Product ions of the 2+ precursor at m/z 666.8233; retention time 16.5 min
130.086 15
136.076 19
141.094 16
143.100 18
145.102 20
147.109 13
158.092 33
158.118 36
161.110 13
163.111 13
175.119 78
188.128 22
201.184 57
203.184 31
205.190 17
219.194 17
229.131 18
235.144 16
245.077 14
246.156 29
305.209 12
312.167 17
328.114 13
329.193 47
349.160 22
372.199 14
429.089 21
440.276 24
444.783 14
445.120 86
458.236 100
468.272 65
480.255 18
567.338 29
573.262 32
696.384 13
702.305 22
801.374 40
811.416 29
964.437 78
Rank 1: [iTRAQ8plex]-YVEDEM[Oxidation]AR
Estimated probability: 0.99
Calculated mass: 1331.6334 Da
Precursor mass error: -1.0 ppm
Intensity explained: 50%
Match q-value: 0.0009
Observed mass: 1331.632 Da
Order not shown by the fragments: E5-M6
Fragment matches:
136.076	immonium Y
158.092	y1-17
175.119	y1
229.131	y2-17
246.156	y2
305.209	intact tag
329.193	y3-64
440.276	a1
458.236	y4-64
468.272	b1
567.338	b2
573.262	y5-64
696.384	b3
702.305	y6-64
801.374	y7-64
811.416	b4

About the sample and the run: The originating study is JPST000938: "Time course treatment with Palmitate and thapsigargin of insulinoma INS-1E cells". This sample is of Rattus rattus origin. Rat INS-1E insulinoma cells were treated with palmitate or thapsigargin over a time course (0, 4, 16, 24 h) in biological duplicate, each set labelled with iTRAQ 8-plex. The study maps the beta-cell proteome response to lipotoxicity and ER stress. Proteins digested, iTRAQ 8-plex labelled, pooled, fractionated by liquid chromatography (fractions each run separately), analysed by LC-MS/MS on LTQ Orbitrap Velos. Sample conditions: material: INS-1E insulinoma cells; strain: INS-1E. Proteolytic enzyme: trypsin. These are HCD spectra acquired on LTQ Orbitrap Velos.